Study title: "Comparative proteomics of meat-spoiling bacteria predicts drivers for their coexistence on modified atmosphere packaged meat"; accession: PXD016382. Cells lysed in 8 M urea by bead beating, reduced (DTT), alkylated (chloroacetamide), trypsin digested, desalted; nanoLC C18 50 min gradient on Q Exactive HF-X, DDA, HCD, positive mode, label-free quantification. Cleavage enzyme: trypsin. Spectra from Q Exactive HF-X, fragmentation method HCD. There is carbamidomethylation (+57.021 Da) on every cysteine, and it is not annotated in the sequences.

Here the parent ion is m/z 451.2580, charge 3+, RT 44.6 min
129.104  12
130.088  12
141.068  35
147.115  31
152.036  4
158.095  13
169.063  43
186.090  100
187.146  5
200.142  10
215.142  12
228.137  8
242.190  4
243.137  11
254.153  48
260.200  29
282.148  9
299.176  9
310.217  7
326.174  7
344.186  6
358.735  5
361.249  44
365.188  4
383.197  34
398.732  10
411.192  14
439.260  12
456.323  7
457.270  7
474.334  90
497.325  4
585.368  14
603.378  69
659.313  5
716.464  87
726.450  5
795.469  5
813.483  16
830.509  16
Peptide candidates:
1. INRLPVSYFDK: 0.90
Modifications: none
Chemical formula: C63H98N16O17
Error: +16.7 ppm
Explained intensity: 9%
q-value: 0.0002
Measured neutral mass: 1350.752 Da
Residues the ladder does not order: I1-N2, R3-L4, P5-V6, S7-D10
Fragment assignments:
- y1-H2O, 129.104
- y1-NH3, 130.088
- y1, 147.115
- a2, 200.142
- b2, 228.137
- b4, 497.325
- y5, 659.313